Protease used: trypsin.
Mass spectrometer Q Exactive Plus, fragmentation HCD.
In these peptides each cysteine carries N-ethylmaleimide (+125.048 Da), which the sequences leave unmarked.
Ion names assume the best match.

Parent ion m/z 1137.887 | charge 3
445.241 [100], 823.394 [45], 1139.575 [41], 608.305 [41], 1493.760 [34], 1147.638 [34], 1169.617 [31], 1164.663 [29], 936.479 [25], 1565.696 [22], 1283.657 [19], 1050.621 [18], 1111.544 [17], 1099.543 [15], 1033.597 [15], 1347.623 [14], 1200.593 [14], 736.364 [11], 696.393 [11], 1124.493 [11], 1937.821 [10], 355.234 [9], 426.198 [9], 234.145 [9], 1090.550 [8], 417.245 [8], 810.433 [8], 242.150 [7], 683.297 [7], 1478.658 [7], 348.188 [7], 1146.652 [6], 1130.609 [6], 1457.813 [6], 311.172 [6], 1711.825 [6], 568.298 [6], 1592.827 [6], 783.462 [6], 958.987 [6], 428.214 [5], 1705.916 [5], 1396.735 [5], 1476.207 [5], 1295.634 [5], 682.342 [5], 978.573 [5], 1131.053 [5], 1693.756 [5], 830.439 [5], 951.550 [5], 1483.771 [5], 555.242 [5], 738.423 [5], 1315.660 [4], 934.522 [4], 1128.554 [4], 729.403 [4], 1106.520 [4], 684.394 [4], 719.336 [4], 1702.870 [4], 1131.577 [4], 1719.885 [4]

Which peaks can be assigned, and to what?
234.15 = y2, 242.15 = b2, 311.17 = int VNP, 348.19 = y3, 355.23 = b3, 426.20 = int PNVD, 428.21 = y4-17, 445.24 = y4, 555.24 = int PNVDE, 568.30 = int PEELV, 608.31 = y5, 682.34 = int PEELVN, 683.30 = int PNVDEQ, 719.34 = y6-17, 729.40 = b13-17(2+), 736.36 = y6, 823.39 = y7, 934.52 = b8-17, 936.48 = y8, 951.55 = b8, 958.99 = b17-17(2+), 1033.60 = b9-17, 1050.62 = b9, 1099.54 = y9, 1124.49 = y19(2+), 1146.65 = b10-18, 1147.64 = b10-17, 1164.66 = b10, 1200.59 = y10, 1347.62 = y11, 1478.66 = y12, 1565.70 = y13, 1693.76 = y14, 1937.82 = y16

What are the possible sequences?
QLIKPEELVNPNVDEQSMM[Oxidation]TYLSQYPNSK
P(correct): 0.98
Could also be: nothing close